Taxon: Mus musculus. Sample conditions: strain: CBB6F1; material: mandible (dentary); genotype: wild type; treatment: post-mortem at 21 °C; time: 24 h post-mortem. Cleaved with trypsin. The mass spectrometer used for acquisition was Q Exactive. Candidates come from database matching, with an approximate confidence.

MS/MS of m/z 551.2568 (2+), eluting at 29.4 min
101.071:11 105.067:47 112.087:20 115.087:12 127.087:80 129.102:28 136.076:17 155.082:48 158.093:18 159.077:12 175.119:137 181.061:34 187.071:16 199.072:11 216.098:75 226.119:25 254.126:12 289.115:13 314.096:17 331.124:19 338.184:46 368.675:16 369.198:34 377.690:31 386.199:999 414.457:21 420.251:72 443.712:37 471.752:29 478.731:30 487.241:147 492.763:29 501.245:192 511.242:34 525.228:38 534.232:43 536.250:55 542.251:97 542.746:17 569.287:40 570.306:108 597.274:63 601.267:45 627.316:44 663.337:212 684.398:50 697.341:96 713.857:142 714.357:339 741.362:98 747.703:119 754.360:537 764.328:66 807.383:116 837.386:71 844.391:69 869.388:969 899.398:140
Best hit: SQDGGRYYR, probability 0.99
PTMs: none
Elemental formula: C46H68N16O16
Intensity explained: 58%
Backbone bonds with an ion: 5 of 8
From protein: Collagen alpha-1(I) chain (Col1a1, P11087)
Location: 1198-1206
Protein's organism: Mus musculus
Stretches of unproven order: S1-Q2, G4-R6
Marked peaks: 386.199 y6(2+), 869.388 y7-NH3, 754.360 y6-NH3, 501.245 y3, 175.119 y1, 542.251 parent-H2O(2+), 697.341 y5-NH3, 216.098 b2, 764.328 b7, 338.184 y2, 601.267 b6, 443.712 y7(2+), 377.690 y6-NH3(2+), 112.087 Imm-R-NH3, 331.124 b3, 158.093 y1-NH3, 542.746 parent-NH3(2+), 136.076 Imm-Y, 314.096 b3-NH3, 199.072 b2-NH3, 101.071 Imm-Q